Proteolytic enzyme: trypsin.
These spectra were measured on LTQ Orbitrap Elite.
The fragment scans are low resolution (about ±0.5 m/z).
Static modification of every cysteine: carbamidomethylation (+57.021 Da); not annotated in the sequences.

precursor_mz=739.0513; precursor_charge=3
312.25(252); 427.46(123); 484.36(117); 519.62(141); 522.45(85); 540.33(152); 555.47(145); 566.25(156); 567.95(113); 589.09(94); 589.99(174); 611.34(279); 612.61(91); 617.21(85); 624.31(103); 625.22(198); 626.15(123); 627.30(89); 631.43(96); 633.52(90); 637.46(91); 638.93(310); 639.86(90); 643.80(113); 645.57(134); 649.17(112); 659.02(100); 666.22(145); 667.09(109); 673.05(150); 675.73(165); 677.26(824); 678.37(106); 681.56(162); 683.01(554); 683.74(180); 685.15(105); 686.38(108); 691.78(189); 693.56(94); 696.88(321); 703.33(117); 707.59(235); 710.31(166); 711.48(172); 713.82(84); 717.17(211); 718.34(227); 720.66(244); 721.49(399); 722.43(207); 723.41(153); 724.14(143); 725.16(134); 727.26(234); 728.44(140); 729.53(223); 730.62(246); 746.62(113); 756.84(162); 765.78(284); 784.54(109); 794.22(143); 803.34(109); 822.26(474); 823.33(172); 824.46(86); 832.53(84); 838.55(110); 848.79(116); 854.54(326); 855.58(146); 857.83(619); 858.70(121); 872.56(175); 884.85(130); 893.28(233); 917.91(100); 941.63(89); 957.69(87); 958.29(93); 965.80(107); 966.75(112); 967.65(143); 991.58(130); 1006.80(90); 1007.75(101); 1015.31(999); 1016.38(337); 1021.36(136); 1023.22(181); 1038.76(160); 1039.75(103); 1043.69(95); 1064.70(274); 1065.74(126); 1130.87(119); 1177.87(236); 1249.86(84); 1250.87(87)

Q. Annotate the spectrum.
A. 312.25: y2, 427.46: y3, 484.36: b5-H2O or y8++, 540.33: y4, 611.34: y5, 625.22: b13++, 638.93: y18+++, 677.26: y19+++, 686.38: b7, 696.88: y13++, 765.78: y14++, 803.34: b16++, 822.26: y15++, 838.55: b17++, 854.54: y7, 855.58: y7 isotope, 857.83: y16++, 893.28: y17++, 957.69: y18++, 967.65: y8, 1015.31: y19++, 1021.36: b20++, 1038.76: y9, 1039.75: y9 isotope, 1064.70: b11 or y20++, 1177.87: b12, 1250.87: y11

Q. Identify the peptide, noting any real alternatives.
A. SVDEAALHAAVIAINEAIDHR
ID confidence: 0.99

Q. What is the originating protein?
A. Ras GTPase-activating-like protein IQGAP1 (ZNF774, A0A8D1QUC7), residues 263 to 283; the same sequence is also encoded elsewhere (other genes: 5).

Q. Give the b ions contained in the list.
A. b7, b12, b13, b16, b17 and b20.

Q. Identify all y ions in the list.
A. y2, y3, y4, y5, y7, y8, y9, y11, y13, y14, y15, y16, y17, y18 and y19.

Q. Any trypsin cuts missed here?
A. Count: 0.